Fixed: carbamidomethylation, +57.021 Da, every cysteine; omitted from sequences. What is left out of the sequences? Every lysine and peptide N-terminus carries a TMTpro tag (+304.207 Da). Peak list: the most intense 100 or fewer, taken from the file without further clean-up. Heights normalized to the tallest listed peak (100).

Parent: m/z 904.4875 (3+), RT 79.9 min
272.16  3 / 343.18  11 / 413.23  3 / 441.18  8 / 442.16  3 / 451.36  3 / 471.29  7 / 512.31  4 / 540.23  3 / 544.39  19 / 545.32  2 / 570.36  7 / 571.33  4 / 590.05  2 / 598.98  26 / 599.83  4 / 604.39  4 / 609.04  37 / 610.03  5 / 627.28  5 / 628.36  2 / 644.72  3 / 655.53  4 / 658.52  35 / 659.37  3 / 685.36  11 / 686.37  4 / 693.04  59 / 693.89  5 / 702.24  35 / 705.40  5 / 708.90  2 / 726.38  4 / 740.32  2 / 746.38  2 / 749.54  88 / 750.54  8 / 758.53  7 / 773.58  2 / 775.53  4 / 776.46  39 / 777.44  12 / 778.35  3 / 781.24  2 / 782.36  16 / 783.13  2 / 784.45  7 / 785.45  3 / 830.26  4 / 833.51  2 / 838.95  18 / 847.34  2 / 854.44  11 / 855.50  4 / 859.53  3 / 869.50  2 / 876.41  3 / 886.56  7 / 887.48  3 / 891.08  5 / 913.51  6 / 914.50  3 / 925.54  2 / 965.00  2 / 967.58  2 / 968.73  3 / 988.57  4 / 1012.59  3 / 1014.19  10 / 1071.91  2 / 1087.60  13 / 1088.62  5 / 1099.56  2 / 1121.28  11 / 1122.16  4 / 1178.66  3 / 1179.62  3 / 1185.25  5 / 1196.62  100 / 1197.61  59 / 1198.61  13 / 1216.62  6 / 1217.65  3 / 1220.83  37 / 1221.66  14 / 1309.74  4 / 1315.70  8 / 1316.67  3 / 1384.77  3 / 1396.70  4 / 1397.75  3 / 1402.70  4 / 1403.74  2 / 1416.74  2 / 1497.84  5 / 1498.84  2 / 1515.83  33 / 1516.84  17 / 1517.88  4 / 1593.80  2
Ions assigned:
y(2)	272.16
y(3)	343.18
y(4)	471.29
b(8)++	544.39
y(5)	570.36
y(5) isotope	571.33
y(11)++	598.98
b(3)	604.39
b(9)++	609.04
y(12)++	655.53
b(10)++	658.52
y(6)	685.36
y(6) isotope	686.37
b(11)-H2O++	693.04
b(11)++	702.24
b(4)	705.40
b(12)-H2O++	749.54
b(5)	776.46
b(5) isotope	777.44
y(7)	784.45
y(7) isotope	785.45
y(16)-NH3++	854.44
y(8)	913.51
y(8) isotope	914.50
y(18)++	968.73
b(7)	988.57
y(9)	1012.59
b(17)++	1014.19
b(8)	1087.60
b(8) isotope	1088.62
y(10)	1099.56
b(19)++	1121.28
y(11)-H2O	1178.66
y(11)-NH3	1179.62
b(20)++	1185.25
y(11)	1196.62
y(11) isotope	1197.61
b(9)	1216.62
b(9) isotope	1217.65
b(21)++	1220.83
y(12)	1309.74
b(10)	1315.70
b(10) isotope	1316.67
b(11)-H2O	1384.77
y(13)	1396.70
y(13) isotope	1397.75
b(11)	1402.70
b(11) isotope	1403.74
b(12)-H2O	1497.84
b(12)-H2O isotope	1498.84
b(12)	1515.83
b(12) isotope	1516.84
Match: AEVTAPDVEVSLPSVEVDVQAPR (0.99)
Modified residues: only the fixed ones | Calculated monoisotopic mass: 2710.4350 Da | Explained intensity: 79% | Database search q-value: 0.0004 | Source protein: Protein AHNAK2 (AHNAK2, Q8IVF2) | Residues: 3755-3777 | Precursor neutral mass: 2710.441 Da

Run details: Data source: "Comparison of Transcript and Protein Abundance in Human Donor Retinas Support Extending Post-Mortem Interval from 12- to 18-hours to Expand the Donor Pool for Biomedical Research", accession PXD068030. Sample origin: Homo sapiens. Conditions of this sample: material: retina (macular punch inferior to fovea); mixed in multiplex: post-mortem interval 12 h and 18 h, 7 donors; fraction: high pH fraction 20% acetonitrile. Proteins were proteolysed with trypsin. Setup: Orbitrap Eclipse, CID. Fragment m/z values are accurate only to about 0.5.